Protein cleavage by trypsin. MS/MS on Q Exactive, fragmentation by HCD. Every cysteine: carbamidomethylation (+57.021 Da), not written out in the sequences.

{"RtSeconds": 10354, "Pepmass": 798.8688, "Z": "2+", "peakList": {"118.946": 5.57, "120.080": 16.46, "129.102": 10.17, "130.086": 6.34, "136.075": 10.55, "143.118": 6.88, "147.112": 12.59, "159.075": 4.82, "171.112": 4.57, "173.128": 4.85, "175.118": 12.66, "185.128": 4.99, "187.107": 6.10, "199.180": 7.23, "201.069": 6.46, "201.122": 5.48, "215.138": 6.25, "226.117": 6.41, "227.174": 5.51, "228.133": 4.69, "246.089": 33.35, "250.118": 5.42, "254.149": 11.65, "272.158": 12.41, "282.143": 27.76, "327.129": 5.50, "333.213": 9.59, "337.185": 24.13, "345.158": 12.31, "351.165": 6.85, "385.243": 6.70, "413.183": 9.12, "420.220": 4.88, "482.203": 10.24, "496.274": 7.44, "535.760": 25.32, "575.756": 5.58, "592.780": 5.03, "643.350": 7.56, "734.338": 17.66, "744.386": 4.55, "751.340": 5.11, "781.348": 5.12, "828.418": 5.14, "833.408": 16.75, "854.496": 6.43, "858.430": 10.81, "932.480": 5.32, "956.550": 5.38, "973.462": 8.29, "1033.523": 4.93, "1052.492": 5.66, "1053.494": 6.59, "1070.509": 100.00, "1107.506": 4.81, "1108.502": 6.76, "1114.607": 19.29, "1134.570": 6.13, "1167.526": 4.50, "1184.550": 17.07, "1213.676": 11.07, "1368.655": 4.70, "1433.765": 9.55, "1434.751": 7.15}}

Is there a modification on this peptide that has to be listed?
Yes, report cyclisation to pyroglutamate on the N-terminus.

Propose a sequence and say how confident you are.
(-17.03)-QAVMNPDNTFYSVK
Match confidence: 99%
Competing matches: none

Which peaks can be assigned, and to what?
147.112 y1, 333.213 y3, 496.274 y4, 744.386 y6, 858.430 y7, 973.462 y8, 1070.509 y9, 535.760 y9++, 1184.550 y10, 592.780 y10++, 282.143 b3, 413.183 b4, 129.102 y1-H2O, 130.086 y1-NH3, 1052.492 y9-H2O, 1053.494 y9-NH3, 1167.526 y10-NH3, 734.338 y13-H2O++, 254.149 a3, 143.118 internal AV-CO, 171.112 internal AV, 187.107 internal SV, 246.089 internal MN, 327.129 internal NPD, 345.158 internal VMN, 120.080 imm(F), 136.075 imm(Y)